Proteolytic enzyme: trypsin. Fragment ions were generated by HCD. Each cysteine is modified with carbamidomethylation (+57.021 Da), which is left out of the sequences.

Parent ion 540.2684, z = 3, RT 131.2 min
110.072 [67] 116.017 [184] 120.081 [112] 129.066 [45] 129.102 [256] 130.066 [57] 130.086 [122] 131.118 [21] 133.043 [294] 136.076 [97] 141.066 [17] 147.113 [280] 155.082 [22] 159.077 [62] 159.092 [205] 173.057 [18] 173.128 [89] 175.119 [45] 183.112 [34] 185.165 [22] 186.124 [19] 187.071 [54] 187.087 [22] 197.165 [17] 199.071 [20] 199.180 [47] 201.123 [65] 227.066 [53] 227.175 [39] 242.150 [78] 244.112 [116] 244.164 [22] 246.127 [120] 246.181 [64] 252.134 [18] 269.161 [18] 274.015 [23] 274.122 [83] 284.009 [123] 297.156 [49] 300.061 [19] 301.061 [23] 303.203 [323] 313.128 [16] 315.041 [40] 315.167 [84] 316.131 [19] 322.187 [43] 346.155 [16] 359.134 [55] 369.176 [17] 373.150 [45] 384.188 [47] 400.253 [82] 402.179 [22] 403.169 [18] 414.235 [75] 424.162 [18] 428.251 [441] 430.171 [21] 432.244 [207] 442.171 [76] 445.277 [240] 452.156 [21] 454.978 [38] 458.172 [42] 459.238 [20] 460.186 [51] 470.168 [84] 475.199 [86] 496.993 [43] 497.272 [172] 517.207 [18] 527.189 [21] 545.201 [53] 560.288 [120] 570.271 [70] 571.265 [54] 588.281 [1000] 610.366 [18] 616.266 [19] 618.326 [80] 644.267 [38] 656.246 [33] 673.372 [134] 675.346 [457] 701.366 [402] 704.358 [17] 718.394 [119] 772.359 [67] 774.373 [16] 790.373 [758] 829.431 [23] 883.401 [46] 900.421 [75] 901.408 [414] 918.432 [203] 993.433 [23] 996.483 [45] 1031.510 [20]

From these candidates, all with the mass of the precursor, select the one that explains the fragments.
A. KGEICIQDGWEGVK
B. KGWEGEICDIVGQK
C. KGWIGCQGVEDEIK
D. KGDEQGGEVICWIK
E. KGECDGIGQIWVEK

(A)

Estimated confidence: firm, 99%
Interpreted peaks:
ion	m/z
b5	588.281
y7	790.373
y6	675.346
b4	428.251
y8-NH3	901.408
b6	701.366
y3	303.203
imm C(cam)	133.043
y1	147.113
y1-H2O	129.102
y4	432.244
imm W	159.092
y8	918.432
a6	673.372
y1-NH3	130.086
a5	560.288
int(IC-CO)	246.127
b3	315.167
int(IC)	274.122
a4	400.253
y5	618.326
int(IQ)	242.150
y8-H2O	900.421
y4-H2O	414.235
b5-H2O	570.271
y7-H2O	772.359
y2	246.181
int(GE-CO)	159.077
int(DGW)	359.134
int(GE)	187.071
int(GEIC)	460.186
b3-H2O	297.156
int(GWE)	373.150
b7	829.431
int(CIQ)	402.179
int(GWEG)	430.171
y9	1031.510
b2	186.124
int(WE)	316.131
int(CIQD)	517.207
int(DG)	173.057